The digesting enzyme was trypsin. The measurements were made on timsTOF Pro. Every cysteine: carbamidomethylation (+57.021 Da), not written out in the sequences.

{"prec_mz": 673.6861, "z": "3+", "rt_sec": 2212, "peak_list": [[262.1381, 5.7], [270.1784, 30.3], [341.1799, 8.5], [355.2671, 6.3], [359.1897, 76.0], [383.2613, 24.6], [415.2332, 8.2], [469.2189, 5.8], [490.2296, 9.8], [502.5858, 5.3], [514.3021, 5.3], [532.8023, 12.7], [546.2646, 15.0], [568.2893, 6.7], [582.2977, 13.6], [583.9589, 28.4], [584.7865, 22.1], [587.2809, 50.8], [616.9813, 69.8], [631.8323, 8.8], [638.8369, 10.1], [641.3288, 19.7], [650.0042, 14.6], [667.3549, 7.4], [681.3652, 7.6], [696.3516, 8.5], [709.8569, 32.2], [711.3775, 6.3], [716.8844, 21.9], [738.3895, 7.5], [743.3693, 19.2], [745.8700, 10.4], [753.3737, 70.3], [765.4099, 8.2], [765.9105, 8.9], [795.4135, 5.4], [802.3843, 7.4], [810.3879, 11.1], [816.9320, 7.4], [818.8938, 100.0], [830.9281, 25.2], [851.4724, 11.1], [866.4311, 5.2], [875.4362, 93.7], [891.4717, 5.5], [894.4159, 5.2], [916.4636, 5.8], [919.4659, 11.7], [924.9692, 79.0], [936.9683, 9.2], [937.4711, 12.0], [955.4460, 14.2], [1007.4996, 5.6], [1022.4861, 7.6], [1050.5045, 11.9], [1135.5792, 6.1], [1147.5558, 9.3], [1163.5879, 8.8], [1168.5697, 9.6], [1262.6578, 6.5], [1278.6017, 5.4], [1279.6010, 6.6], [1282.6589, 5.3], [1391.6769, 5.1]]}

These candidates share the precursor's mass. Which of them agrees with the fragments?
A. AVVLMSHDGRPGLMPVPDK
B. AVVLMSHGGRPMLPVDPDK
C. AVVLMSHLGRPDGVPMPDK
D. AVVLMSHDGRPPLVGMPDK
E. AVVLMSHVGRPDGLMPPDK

C, peptide AVVLMSHLGRPDGVPMPDK. For the b and y ions, the match counts are 17 for A, 15 for B, 26 for C, 18 for D and 18 for E.

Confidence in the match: almost certain
Ion assignments: 262.1381 y2; 359.1897 y3; 490.2296 y4; 587.2809 y5; 743.3693 y7; 955.4460 y9; 1168.5697 y11; 584.7865 y11++; 641.3288 y12++; 709.8569 y13++; 753.3737 y14++; 818.8938 y15++; 875.4362 y16++; 583.9589 y16+++; 924.9692 y17++; 616.9813 y17+++; 650.0042 y18+++; 270.1784 b3; 383.2613 b4; 514.3021 b5; 738.3895 b7; 851.4724 b8; 532.8023 b10++; 638.8369 b12++; 667.3549 b13++; 716.8844 b14++; 765.4099 b15++; 830.9281 b16++; 936.9683 b18++; 341.1799 y3-H2O; 469.2189 y9-H2O++; 810.3879 y15-NH3++; 866.4311 y16-H2O++; 916.4636 y17-NH3++; 355.2671 a4; 765.9105 b15++ isotope; 937.4711 b18++ isotope